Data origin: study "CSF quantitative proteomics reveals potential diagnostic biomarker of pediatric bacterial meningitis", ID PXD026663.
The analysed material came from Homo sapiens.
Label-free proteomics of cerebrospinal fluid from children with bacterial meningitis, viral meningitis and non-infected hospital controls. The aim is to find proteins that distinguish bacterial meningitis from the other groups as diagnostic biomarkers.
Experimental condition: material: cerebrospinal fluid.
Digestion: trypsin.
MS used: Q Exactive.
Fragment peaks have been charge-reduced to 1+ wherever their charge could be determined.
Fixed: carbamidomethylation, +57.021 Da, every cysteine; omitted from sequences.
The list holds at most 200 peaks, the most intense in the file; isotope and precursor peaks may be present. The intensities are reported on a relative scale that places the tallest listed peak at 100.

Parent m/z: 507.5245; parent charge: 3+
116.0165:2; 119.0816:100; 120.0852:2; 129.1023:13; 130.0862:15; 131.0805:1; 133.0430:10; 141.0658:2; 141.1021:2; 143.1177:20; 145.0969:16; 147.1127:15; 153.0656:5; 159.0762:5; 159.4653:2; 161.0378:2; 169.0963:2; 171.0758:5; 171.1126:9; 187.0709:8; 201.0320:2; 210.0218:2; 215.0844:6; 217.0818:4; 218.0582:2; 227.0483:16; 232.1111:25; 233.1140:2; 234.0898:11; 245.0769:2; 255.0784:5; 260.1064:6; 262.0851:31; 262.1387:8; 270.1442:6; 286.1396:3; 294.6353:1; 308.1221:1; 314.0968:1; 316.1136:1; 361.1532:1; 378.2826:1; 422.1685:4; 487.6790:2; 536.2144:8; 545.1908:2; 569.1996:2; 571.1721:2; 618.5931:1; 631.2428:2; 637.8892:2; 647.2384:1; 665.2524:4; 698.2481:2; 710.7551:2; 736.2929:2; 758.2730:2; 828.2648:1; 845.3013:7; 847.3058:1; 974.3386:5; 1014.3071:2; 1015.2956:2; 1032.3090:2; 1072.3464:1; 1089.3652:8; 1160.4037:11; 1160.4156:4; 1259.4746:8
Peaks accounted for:
- y1, 147.11
- y2, 262.14
- y3, 422.17
- y4, 536.21
- y5, 665.25
- y6, 736.29
- y8, 974.34
- y8²⁺, 487.68
- y9, 1089.37
- y9²⁺, 545.19
- y10, 1160.42
- y11, 1259.47
- b2, 262.09
- b3, 361.15
- b6, 698.25
- y1-H2O, 129.10
- y1-NH3, 130.09
- y5-H2O, 647.24
- y9-NH3, 1072.35
- a2, 234.09
- internal VAD, 286.14
- imm C(cam), 133.04
Proposed peptides:
#1 TCVADESAENCDK with a sodium ion in place of a proton (+21.982 Da); the site is not settled, probability 0.90
From protein: Albumin (ALB, P02768)
Measured neutral mass: 1519.552 Da